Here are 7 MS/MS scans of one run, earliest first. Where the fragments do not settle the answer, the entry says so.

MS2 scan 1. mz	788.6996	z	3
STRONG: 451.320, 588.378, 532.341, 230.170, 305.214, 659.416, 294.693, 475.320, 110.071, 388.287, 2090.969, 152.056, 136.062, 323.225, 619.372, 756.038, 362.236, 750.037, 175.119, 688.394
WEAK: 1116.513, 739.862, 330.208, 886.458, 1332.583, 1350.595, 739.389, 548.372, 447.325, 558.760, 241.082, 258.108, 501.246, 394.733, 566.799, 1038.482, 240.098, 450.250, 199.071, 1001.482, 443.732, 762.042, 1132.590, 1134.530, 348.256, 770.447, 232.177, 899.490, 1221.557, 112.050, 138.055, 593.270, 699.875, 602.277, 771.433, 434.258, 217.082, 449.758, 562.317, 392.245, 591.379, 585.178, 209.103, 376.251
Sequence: (+304.21)-GLGSS(+79.97)TDDDSEQEAHK(+304.21)
ID confidence: favoured, 80%
Also possible: (+304.21)-GLGSST(+79.97)DDDSEQEAHK(+304.21) - outside chance, 20%
Positional isomers that this scan does not fully resolve.
Ions assigned for the first candidate: 110.071: imm(H), 199.071: internal TD-H2O, 209.103: internal AH, 217.082: internal TD, 240.098: internal EQ-H2O, 258.108: internal EQ, 294.693: y2++, 305.214: intact tag, 330.208: y3++, 362.236: b1, 394.733: y4++, 447.325: a2, 449.758: y5-H2O++, 450.250: y5-NH3++, 451.320: y1, 475.320: b2, 532.341: b3, 566.799: y7++, 588.378: y2, 591.379: a4, 619.372: b4, 659.416: y3, 688.394: b5-H3PO4, 756.038: parent-H3PO4+++, 770.447: y4-H2O, 771.433: y4-NH3, 899.490: y5-NH3, 1132.590: y7, 1134.530: b9-H3PO4, 1221.557: b10-H3PO4, 1350.595: b11-H3PO4

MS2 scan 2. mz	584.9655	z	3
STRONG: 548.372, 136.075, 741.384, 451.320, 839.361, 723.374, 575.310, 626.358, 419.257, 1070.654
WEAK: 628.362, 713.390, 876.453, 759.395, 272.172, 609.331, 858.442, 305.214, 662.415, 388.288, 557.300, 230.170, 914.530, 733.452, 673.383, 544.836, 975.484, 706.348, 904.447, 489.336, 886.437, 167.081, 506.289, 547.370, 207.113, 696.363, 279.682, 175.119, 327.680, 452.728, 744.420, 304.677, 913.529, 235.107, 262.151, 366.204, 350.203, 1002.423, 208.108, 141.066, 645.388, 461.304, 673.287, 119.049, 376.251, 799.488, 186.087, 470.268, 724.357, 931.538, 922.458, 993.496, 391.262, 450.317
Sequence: (+304.21)-NSS(+79.97)PSYANPK(+304.21)
ID confidence: secure, 98%
Also possible: none
Modified residues: a TMTpro tag on the N-terminus, phosphorylation on S3 and a TMTpro tag on K10 | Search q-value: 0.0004
Ions assigned: 136.075: imm(Y), 186.087: internal AN, 207.113: internal YA-CO, 235.107: internal YA, 305.214: intact tag, 391.262: a1, 419.257: b1, 451.320: y1, 506.289: b2, 548.372: y2, 575.310: b3-H3PO4, 645.388: y3-NH3, 662.415: y3, 673.287: b3, 733.452: y4, 759.395: b5-H3PO4, 839.361: b5-H2O, 922.458: b6-H3PO4, 993.496: b7-H3PO4, 1002.423: b6-H2O

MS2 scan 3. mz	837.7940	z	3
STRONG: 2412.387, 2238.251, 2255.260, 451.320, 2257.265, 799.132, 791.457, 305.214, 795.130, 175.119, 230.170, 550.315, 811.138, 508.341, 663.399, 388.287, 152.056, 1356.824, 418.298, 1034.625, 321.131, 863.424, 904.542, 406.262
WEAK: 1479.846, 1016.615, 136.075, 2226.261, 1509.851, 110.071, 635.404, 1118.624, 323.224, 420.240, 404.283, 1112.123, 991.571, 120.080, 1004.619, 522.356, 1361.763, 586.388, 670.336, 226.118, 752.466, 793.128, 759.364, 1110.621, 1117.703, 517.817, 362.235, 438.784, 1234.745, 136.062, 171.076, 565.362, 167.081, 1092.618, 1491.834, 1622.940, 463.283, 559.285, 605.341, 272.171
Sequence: (+304.21)-TGSLQLSSTSIGTSS(+79.97)LK(+304.21)R
ID confidence: uncertain, 45%
Also possible: (+304.21)-TGSLQLSSTSIGTS(+79.97)SLK(+304.21)R - uncertain, 45%; (+304.21)-TGSLQLSSTSIGT(+79.97)SSLK(+304.21)R - outside chance, 5%
Positional isomers that this scan does not fully resolve.
Ions assigned for the first candidate: 175.119: y1, 305.214: intact tag, 406.262: b1, 438.784: y5-H3PO4++, 463.283: b2, 517.817: y7-H3PO4++, 550.315: b3, 635.404: a4, 663.399: b4, 791.457: b5, 904.542: b6, 991.571: b7, 1034.625: y7-H3PO4, 1234.745: y9-H3PO4, 1361.763: b11-H2O, 1509.851: y12-H3PO4, 1622.940: y13-H3PO4

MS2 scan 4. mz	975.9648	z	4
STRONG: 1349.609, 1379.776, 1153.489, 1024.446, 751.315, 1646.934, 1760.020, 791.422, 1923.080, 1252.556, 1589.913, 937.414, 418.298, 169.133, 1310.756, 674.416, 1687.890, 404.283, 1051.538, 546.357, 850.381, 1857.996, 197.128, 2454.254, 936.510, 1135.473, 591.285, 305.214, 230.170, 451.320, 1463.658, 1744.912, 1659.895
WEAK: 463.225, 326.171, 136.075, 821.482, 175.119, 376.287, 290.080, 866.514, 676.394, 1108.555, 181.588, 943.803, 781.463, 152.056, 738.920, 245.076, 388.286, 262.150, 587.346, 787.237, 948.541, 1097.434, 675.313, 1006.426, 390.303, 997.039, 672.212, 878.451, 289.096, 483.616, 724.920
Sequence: (+304.21)-VSGQDSK(+304.21)S(+79.97)PLGLYC(+57.02)EQNPVESSVC(+57.02)QSNSR
ID confidence: secure, 99%
Also possible: none
Modified residues: a TMTpro tag on the N-terminus, a TMTpro tag on K7, phosphorylation on S8, carbamidomethylation on C14 and carbamidomethylation on C24 | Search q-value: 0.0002
Ions assigned: 136.075: imm(Y), 169.133: internal PV-CO, 175.119: y1, 197.128: internal PV, 262.150: y2, 289.096: internal C(+57.02)Q, 290.080: internal C(+57.02)E, 305.214: intact tag, 326.171: internal PVE, 376.287: a1, 404.283: b1, 463.225: y4, 591.285: y5, 675.313: y12++, 676.394: b4, 738.920: b9-H3PO4++, 751.315: y6, 791.422: b5, 850.381: y7, 878.451: b6, 937.414: y8, 1024.446: y9, 1135.473: y10-H2O, 1153.489: y10, 1252.556: y11, 1310.756: b7, 1349.609: y12, 1379.776: b8-H3PO4, 1463.658: y13, 1589.913: b10-H3PO4, 1646.934: b11-H3PO4, 1659.895: a10, 1687.890: b10, 1744.912: b11, 1760.020: b12-H3PO4, 1857.996: b12, 1923.080: b13-H3PO4, 2454.254: b17-H3PO4

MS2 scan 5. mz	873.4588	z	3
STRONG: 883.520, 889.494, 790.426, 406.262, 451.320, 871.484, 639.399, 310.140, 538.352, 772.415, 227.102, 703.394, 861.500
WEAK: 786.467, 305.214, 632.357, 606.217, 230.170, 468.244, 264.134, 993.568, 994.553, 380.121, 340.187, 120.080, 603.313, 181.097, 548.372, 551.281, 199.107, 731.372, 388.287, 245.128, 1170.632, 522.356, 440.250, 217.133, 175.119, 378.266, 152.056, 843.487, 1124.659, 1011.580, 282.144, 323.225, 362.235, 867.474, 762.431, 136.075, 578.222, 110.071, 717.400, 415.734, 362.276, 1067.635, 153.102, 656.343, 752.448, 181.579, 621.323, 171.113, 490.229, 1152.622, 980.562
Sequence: (+304.21)-TPEASVPTT(+79.97)PELQPFTSK(+304.21)
ID confidence: probable, 90%
Also possible: (+304.21)-TPEASVPT(+79.97)TPELQPFTSK(+304.21) - outside chance, 5%
Positional isomers that this scan does not fully resolve.
Modified residues: a TMTpro tag on the N-terminus, phosphorylation on T9 and a TMTpro tag on K18 | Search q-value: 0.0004
Ions assigned for the first candidate: 120.080: imm(F), 171.113: internal PT-CO, 181.097: internal PT-H2O, 199.107: internal PT, 217.133: internal PF-CO, 227.102: internal PE, 245.128: internal PF, 305.214: intact tag, 340.187: internal PEL, 378.266: a1, 380.121: internal PTT(+79.97), 406.262: b1, 451.320: y1, 468.244: internal PELQ, 538.352: y2, 606.217: internal PTT(+79.97)PE, 632.357: b3, 639.399: y3, 703.394: b4, 717.400: y10-H3PO4++, 762.431: a5, 772.415: b5-H2O, 786.467: y4, 790.426: b5, 861.500: a6, 871.484: b6-H2O, 883.520: y5, 889.494: b6, 993.568: y6-H2O, 994.553: y6-NH3, 1011.580: y6, 1124.659: y7, 1170.632: b9-H3PO4

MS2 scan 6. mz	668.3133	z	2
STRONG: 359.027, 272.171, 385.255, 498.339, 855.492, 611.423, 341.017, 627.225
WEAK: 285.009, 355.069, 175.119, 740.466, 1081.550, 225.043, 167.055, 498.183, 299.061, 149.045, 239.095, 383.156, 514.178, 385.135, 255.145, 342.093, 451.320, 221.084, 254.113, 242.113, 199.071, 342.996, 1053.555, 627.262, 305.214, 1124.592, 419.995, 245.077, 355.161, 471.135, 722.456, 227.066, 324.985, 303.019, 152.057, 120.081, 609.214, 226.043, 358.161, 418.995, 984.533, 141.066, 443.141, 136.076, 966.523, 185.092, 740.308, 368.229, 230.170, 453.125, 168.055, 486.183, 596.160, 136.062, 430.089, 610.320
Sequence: (+42.01)-AAS(+79.97)EDELLLPR
ID confidence: secure, 99%
Also possible: none
Modified residues: acetylation on the N-terminus and phosphorylation on S3 | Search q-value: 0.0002
Ions assigned: 175.119: y1, 185.092: b2, 227.066: internal ED-H2O, 245.077: internal ED, 254.113: b3-H3PO4, 255.145: y2-NH3, 272.171: y2, 358.161: internal DEL, 368.229: y3-NH3, 383.156: b4-H3PO4, 385.255: y3, 498.183: b5-H3PO4, 498.339: y4, 596.160: b5, 611.423: y5, 627.225: b6-H3PO4, 722.456: y6-H2O, 740.308: b7-H3PO4, 740.466: y6, 855.492: y7, 966.523: y8-H2O, 984.533: y8, 1053.555: y9-H3PO4, 1124.592: y10-H3PO4

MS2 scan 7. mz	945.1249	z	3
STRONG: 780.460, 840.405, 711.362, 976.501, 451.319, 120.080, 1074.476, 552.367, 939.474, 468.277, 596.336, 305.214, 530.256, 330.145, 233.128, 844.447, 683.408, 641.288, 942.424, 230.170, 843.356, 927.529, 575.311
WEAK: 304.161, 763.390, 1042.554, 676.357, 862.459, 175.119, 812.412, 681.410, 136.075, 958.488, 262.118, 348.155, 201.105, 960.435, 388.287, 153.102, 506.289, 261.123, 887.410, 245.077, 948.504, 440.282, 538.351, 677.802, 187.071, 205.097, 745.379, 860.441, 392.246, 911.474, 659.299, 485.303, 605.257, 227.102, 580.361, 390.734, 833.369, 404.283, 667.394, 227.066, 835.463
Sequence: (+304.21)-SNS(+79.97)TSVNPYSAGEIDFPMTK(+304.21)
ID confidence: probable, 90%
Also possible: (+304.21)-SNST(+79.97)SVNPYSAGEIDFPMTK(+304.21) - outside chance, 5%
Positional isomers that this scan does not fully resolve.
Modified residues: a TMTpro tag on the N-terminus, phosphorylation on S3 and a TMTpro tag on K20 | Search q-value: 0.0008
Ions assigned for the first candidate: 120.080: imm(F), 136.075: imm(Y), 187.071: internal GE, 233.128: internal PY-CO, 261.123: internal PY, 305.214: intact tag, 330.145: internal PYS-H2O, 348.155: internal PYS, 390.734: y4++, 392.246: b1, 451.319: y1, 506.289: b2, 552.367: y2, 575.311: b3-H3PO4, 605.257: internal PYSAGE, 676.357: b4-H3PO4, 683.408: y3, 763.390: b5-H3PO4, 780.460: y4, 843.356: b5-H2O, 862.459: b6-H3PO4, 927.529: y5, 942.424: b6-H2O, 960.435: b6, 976.501: b7-H3PO4, 1042.554: y6, 1074.476: b7

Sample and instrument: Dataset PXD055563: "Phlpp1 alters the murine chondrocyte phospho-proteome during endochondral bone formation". The sample derives from Mus musculus. Digestion was done with trypsin. Data acquired on Orbitrap Fusion Lumos.